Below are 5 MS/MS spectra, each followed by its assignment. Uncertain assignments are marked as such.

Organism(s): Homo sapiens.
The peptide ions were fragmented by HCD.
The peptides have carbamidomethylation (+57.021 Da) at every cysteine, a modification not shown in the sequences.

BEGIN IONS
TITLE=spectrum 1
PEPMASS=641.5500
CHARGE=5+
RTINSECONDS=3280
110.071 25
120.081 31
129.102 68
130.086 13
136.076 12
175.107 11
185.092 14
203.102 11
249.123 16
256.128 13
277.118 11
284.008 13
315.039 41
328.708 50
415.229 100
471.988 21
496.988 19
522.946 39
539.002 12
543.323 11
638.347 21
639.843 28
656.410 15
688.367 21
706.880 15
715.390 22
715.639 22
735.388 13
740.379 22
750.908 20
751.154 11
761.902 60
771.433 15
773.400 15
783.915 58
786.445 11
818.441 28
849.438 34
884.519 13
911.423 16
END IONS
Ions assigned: imm H 110.071; imm F 120.081; y1-H2O 129.102; y1-NH3 130.086; imm Y 136.076; y6^2 328.708; y4 415.229; y14^3 522.946; y5 543.323; y11^2 638.347; y6 656.410; y12^2 706.880; y13^2 735.388; y7 771.433; y14^2 783.915; y8 884.519
Call: (+42.01)-KHSATPFLKVEPFLPGHYEVLDLKPNGK
Confidence: good

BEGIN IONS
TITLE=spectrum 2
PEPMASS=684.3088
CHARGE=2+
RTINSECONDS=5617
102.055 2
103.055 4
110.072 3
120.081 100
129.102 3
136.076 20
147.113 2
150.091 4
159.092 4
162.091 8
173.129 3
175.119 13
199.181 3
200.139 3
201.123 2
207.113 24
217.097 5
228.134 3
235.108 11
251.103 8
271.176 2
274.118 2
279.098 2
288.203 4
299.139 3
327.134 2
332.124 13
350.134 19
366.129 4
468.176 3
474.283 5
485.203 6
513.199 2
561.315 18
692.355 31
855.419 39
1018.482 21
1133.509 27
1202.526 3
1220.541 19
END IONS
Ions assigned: imm F 120.081; imm Y 136.076; imm W 159.092; y1 175.119; a2 207.113; b2-H2O 217.097; b2 235.108; DY-CO internal 251.103; y2-NH3 271.176; SW internal 274.118; DY internal 279.098; y2 288.203; YY-CO internal 299.139; YY internal 327.134; b3-H2O 332.124; b3 350.134; SDY internal 366.129; y3 474.283; a4 485.203; b4 513.199; y4 561.315; y5 692.355; y6 855.419; y7 1018.482; y8 1133.509; y9-H2O 1202.526; y9 1220.541
Call: FSDYYMSWIR
Confidence: firm

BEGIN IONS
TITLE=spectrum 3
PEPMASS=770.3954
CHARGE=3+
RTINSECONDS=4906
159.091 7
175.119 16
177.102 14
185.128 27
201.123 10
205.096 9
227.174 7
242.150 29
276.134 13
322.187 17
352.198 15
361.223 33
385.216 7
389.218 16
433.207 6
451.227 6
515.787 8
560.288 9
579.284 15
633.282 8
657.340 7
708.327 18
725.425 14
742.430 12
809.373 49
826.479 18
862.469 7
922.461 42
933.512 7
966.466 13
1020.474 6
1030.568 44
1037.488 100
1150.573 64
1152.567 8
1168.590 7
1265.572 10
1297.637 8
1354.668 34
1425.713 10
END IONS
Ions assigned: y1 175.119; GF-CO internal 177.102; LA internal 185.128; GF internal 205.096; LAG internal 242.150; AGF internal 276.134; y2 322.187; LAGF internal 389.218; GFLD internal 433.207; y3 451.227; y4 579.284; y5 708.327; y6 809.373; y7 922.461; y8-NH3 1020.474; y8 1037.488; y9 1150.573; y10 1297.637; y11 1354.668; y12 1425.713
Call: (+42.01)-TTMPVAKLAGFLDLTEQEFR
Confidence: good

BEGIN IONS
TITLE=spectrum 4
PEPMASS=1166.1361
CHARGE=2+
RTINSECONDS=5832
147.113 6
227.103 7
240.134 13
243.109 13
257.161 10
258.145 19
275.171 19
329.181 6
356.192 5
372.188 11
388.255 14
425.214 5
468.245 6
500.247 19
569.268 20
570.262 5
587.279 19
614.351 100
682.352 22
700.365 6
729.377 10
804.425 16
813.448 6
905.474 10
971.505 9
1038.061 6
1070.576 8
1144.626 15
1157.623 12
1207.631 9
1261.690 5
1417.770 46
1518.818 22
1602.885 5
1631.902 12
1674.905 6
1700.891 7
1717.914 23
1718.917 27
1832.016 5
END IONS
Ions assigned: y1 147.113; PE internal 227.103; b2-H2O 240.134; NQ internal 243.109; y2-H2O 257.161; b2 258.145; y2 275.171; QSL internal 329.181; INQ internal 356.192; b3 372.188; y3 388.255; PEIQ internal 468.245; b4 500.247; b5-H2O 569.268; b5 587.279; y5 614.351; b6-H2O 682.352; b6 700.365; y6 729.377; b7 813.448; y8 971.505; y9 1070.576; precursor-NH3^2 1157.623; y10 1207.631; b11 1261.690; y12 1417.770; y13 1518.818; b14 1602.885; y14 1631.902; b15-NH3 1700.891; b15 1717.914; b15 isotope 1718.917; y16 1832.016
Call: (+43.01)-TINQSLLTPLHVEIDPEIQK
Confidence: firm

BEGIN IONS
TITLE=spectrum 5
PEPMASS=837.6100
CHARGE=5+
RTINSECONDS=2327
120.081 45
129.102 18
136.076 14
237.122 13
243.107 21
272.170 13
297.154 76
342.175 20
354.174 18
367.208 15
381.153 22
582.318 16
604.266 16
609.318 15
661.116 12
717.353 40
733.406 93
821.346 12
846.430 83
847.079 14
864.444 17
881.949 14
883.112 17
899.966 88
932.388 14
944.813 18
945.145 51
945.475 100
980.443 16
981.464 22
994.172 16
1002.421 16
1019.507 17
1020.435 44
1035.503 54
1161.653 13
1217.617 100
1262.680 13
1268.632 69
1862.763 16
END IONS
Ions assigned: imm F 120.081; imm Y 136.076; GGGA internal 243.107; y2 272.170; PAQ internal 297.154; QPQ internal 354.174; y6^2 367.208; y10^2 609.318; y6 733.406; b10 821.346; y7 864.444; y15^2 899.966; y24^3 944.813; y24^3 isotope 945.145; y24^3 2nd isotope 945.475; b13-H2O 1002.421; y17-NH3^2 1019.507; b13 1020.435; y10 1217.617; y21^2 1268.632
Call: SSGGGAPSYGAAGLAFPAQPQQQQQPPHHLPQQMPVQHPR via the M+1 peak
Confidence: tentative